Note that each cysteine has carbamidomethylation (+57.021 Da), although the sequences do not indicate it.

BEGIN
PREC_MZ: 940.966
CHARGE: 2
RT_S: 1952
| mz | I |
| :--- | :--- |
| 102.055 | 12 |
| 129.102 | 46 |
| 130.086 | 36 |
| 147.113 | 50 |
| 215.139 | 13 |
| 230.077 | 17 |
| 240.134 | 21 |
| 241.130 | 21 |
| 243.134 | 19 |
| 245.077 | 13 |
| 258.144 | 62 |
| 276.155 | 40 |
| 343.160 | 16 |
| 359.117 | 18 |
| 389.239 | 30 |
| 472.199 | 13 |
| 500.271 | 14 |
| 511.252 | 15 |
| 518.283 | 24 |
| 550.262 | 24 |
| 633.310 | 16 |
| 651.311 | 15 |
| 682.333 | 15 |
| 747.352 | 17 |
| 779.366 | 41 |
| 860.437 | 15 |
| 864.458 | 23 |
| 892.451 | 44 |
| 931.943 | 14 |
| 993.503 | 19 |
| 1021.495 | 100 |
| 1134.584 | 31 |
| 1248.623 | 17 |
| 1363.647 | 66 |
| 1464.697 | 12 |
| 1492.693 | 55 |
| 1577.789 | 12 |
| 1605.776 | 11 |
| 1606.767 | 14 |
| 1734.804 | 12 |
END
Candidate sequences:
* TRYETQLELNDELEK - confident
Mods: none; Chemical formula: C80H129N21O31; Explained intensity: 96%; Cleavages seen: 11 of 14; Precursor neutral mass: 1879.917 Da
Marked peaks: 102.055 (imm. E); 129.102 (y1-H2O); 130.086 (y1-NH3); 147.113 (y1); 215.139 (int(LE-CO)); 230.077 (int(ND)); 241.130 (b2-NH3); 243.134 (int(LE)); 245.077 (int(DE)); 258.144 (y2-H2O); 276.155 (y2); 343.160 (int(LND)); 359.117 (int(NDE)); 389.239 (y3); 500.271 (y4-H2O); 511.252 (b8^2); 518.283 (y4); 550.262 (b4); 633.310 (y5); 651.311 (b5); 682.333 (b11^2); 747.352 (y6); 779.366 (b6); 860.437 (y7); 864.458 (a7); 892.451 (b7); 993.503 (a8); 1021.495 (b8); 1134.584 (b9); 1248.623 (b10); 1363.647 (b11); 1464.697 (a12); 1492.693 (b12); 1577.789 (a13); 1605.776 (b13); 1606.767 (b13 M+1); 1734.804 (b14)

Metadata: The technique used to fragment the peptides was HCD. Material: synthetic peptides.